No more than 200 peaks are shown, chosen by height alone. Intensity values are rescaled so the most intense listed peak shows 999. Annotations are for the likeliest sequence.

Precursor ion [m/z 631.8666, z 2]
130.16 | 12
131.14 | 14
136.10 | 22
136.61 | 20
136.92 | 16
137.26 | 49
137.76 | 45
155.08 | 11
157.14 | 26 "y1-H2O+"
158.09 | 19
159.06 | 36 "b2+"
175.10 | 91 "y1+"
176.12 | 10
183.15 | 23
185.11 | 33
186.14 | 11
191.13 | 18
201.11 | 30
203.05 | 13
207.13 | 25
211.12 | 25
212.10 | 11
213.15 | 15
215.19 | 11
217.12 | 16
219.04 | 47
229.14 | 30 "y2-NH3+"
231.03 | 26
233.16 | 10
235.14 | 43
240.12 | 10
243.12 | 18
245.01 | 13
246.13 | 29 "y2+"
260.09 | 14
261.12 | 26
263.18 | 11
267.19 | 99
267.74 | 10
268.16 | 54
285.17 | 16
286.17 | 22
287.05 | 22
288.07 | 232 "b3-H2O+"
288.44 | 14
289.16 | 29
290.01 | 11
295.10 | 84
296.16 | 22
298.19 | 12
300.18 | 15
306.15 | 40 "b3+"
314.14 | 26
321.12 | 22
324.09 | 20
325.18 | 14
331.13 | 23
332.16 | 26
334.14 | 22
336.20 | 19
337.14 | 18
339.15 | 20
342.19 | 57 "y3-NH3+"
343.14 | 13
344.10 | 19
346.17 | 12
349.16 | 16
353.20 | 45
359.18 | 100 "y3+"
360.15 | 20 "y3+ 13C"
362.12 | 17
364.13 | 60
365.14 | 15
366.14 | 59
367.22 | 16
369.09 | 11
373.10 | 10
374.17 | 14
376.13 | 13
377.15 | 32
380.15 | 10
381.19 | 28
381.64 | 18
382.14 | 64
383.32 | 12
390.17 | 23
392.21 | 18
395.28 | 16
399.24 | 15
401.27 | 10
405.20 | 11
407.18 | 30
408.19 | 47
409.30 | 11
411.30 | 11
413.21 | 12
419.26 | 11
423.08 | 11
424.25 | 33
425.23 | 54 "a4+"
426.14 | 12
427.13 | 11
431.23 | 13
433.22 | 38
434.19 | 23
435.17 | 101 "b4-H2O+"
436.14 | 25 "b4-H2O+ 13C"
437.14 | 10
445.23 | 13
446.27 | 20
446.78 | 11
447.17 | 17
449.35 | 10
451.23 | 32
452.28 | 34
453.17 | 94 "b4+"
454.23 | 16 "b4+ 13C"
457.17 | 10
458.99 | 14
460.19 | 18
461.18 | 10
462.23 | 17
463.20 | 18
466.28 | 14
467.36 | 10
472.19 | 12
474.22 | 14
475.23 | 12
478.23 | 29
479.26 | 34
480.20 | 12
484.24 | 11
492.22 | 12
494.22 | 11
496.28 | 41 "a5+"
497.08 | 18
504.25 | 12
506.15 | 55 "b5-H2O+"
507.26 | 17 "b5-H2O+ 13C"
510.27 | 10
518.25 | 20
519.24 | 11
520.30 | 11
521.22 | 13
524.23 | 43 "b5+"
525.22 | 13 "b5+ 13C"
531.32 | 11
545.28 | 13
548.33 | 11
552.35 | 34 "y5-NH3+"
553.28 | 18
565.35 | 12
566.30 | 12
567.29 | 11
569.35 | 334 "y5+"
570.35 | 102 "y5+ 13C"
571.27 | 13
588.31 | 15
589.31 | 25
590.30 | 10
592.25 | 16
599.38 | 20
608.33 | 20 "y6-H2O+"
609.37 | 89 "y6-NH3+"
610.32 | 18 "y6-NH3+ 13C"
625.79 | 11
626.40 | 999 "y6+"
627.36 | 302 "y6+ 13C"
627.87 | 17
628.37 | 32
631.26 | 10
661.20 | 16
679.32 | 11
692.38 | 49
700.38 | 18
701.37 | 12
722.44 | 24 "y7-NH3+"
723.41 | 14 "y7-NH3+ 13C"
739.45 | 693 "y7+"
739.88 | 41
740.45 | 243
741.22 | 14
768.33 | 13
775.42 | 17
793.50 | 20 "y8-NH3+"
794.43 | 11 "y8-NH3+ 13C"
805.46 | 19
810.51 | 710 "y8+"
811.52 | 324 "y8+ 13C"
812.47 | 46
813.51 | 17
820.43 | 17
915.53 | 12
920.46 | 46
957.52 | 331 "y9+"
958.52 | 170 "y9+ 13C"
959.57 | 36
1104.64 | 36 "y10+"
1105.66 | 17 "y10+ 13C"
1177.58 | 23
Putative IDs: {"ASFFAIGPILAR": "99%"}
PTMs: none
Formula: C61H95N15O14
Calculated monoisotopic mass: 1261.7183 Da
Organism: Trichodesmium erythraeum
Precursor neutral mass: 1261.719 Da

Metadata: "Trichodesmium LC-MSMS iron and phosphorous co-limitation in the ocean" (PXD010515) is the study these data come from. Material from Trichodesmium erythraeum IMS101 was analysed. Conditions of this sample: strain: IMS101. Proteins were digested with trypsin. The measurements were made on Orbitrap Fusion. Expect fragment mass errors of up to 0.5 m/z.